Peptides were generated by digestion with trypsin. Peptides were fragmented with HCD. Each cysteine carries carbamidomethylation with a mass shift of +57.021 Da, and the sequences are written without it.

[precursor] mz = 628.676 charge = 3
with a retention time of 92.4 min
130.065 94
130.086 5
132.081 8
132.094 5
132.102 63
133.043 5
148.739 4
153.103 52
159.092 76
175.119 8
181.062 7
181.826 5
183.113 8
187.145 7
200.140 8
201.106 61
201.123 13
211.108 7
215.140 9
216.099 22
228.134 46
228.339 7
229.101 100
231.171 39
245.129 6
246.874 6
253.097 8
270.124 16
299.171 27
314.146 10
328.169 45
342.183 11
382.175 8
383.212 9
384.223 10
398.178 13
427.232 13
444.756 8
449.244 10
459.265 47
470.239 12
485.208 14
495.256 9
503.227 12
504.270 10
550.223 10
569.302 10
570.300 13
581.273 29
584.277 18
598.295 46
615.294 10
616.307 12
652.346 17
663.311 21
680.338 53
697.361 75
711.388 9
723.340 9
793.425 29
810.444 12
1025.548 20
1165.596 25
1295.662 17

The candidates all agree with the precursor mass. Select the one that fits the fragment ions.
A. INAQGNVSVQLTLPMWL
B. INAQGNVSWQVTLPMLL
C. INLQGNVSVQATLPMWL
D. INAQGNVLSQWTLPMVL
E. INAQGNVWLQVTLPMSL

D, namely INAQGNVLSQWTLPMVL. Counting the matched b and y ions gives 6 for A, 6 for B, 2 for C, 10 for D and 6 for E.

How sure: almost certain, 99%
Matched peaks: 132.102 y1, 159.092 Imm-W, 183.113 int LS-H2O, 187.145 int TL-CO, 200.140 a2, 201.106 int PM-CO, 201.123 int LS, 211.108 b2-NH3, 215.140 int TL, 216.099 int SQ, 228.134 b2, 229.101 int PM, 231.171 y2, 299.171 b3, 314.146 int NAQ, 328.169 int PMV, 342.183 int LPM, 384.223 int GNVL, 427.232 b4, 459.265 y4, 503.227 int SQWT, 570.300 a6, 581.273 b6-NH3, 598.295 b6, 680.338 b7-NH3, 697.361 b7, 793.425 b8-NH3, 810.444 b8, 1025.548 b10